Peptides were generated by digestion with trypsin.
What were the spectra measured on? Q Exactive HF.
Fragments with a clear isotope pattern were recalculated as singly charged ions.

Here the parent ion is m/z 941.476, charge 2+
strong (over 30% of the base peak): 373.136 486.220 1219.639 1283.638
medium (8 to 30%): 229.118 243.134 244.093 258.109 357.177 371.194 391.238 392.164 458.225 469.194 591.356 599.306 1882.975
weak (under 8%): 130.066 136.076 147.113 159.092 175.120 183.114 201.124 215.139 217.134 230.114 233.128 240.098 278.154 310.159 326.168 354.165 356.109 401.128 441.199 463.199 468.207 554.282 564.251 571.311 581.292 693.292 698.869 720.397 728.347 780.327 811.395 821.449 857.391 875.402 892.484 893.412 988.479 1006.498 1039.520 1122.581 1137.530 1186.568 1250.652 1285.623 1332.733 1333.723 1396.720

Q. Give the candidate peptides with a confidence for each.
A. IDQELPFM[Oxidation]ATESILMK (confidence 0.99)

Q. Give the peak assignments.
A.
- y1 +K, 147.11
- y2 +M, 278.15
- y3 +L, 391.24
- y5 +SI, 591.36
- y6 +E, 720.40
- y7 +T, 821.45
- y8 +A, 892.48
- y9 +M[Oxidation], 1039.52
- y11 +PF, 1283.64
- y12 +L, 1396.72
- y12(2+), 698.87
- b2 +ID, 229.12
- b3 +Q, 357.18
- b4 +E, 486.22
- b5 +L, 599.31
- y10-CH4SO, 1122.58
- y11-CH4SO, 1219.64
- y12-CH4SO, 1332.73
- b4-H2O, 468.21
- b4-NH3, 469.19
- b5-H2O, 581.29
- a2, 201.12
- a4, 458.23
- a5, 571.31
- EL-CO internal, 215.14
- QE-CO internal, 230.11
- QE-H2O internal, 240.10
- EL internal, 243.13
- DQ internal, 244.09
- QE internal, 258.11
- QEL internal, 371.19
- DQE internal, 373.14
- PFM[Oxidation] internal, 392.16
- PFM[Oxidation]A internal, 463.20
- PFM[Oxidation]AT internal, 564.25
- PFM[Oxidation]ATE internal, 693.29

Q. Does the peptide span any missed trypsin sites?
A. The peptide contains none.